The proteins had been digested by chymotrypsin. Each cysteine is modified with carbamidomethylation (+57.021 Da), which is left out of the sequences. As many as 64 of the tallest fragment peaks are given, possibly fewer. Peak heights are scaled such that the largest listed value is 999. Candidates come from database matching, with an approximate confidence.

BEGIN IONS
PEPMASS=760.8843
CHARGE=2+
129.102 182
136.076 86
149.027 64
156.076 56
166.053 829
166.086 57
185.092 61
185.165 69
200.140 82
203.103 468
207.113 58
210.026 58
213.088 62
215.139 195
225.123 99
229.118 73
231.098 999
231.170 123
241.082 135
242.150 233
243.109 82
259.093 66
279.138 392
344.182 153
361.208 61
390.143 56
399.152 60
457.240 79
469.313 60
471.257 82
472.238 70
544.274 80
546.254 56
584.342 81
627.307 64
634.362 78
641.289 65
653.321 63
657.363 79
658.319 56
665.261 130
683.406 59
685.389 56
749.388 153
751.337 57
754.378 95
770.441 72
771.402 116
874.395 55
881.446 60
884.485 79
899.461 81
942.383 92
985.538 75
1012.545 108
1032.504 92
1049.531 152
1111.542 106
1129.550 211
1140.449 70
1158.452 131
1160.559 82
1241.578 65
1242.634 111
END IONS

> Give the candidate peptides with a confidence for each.
TELQNSVDKNILM[Oxidation]
Match confidence: 0.99

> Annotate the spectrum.
  166.053 y1
  203.103 a2
  213.088 b2-H2O
  215.139 y2-CH4SO
  231.098 b2
  242.150 LQ internal
  243.109 QN internal
  279.138 y2
  344.182 b3
  457.240 VDKN internal
  469.313 KNIL internal
  471.257 DKNI internal
  472.238 b4
  634.362 y5
  685.389 y6-CH4SO
  749.388 y6
  754.378 b7-H2O
  985.538 y9-CH4SO
  1032.504 y9-NH3
  1049.531 y9
  1111.542 b10-H2O
  1129.550 b10
  1160.559 y10-NH3
  1242.634 b11

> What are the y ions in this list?
y1, y2, y5, y6 and y9.

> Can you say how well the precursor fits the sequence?
Compared with the calculated m/z (760.8849), the error amounts to -0.8 ppm.

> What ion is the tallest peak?
Assignment for m/z 231.098: b2, i.e. the first 2 residues (TE), charge 1+.

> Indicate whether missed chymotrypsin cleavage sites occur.
n = 2; after L3 and L12.